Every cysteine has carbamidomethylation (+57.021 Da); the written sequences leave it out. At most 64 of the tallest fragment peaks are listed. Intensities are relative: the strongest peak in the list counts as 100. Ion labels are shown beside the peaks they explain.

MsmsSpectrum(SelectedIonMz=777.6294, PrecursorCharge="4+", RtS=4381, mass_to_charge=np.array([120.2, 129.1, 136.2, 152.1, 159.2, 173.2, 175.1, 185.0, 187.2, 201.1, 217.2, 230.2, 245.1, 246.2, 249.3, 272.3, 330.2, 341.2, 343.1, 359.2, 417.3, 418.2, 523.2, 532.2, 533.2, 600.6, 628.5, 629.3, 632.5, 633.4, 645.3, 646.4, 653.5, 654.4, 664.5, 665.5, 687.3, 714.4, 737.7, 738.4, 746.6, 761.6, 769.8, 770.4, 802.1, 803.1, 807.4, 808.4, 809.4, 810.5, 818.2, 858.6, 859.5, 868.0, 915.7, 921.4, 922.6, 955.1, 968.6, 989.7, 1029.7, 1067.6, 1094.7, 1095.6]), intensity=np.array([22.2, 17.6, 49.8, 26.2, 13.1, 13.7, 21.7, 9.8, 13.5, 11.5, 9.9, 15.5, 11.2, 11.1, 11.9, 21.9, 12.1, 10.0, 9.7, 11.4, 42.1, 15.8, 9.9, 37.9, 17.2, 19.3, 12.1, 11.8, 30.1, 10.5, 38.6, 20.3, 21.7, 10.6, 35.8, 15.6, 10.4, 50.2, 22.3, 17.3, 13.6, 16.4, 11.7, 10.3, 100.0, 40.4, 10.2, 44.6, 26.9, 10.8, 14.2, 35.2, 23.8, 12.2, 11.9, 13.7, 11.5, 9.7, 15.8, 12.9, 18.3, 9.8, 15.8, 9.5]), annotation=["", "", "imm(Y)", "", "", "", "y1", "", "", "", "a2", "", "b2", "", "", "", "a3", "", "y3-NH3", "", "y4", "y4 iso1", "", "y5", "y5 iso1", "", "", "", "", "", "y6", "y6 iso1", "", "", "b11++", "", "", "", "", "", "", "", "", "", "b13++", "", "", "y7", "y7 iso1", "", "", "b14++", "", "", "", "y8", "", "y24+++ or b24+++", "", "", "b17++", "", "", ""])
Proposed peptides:
1. FPLHEM(ox)RDDVAFQIINDELYLDGNAR: secure
Chemical formula: C137H207N37O44S; Calculated mass: 3106.4818 Da; Precursor mass error: +2.1 ppm; Intensity explained: 45%; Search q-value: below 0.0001; Observed mass: 3106.488 Da; Order not shown by the fragments: F1-P2, L3-A11, F12-Q13, I15-D17, G23-A25

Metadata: The biological source of the sample is Escherichia coli. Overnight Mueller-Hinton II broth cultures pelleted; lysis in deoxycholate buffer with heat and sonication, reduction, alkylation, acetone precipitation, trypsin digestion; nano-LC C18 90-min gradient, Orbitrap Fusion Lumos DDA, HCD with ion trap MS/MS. The digesting enzyme was trypsin. Tandem mass spectra were obtained on Orbitrap Fusion Lumos by means of HCD fragmentation. Fragment tolerance: 0.5 m/z.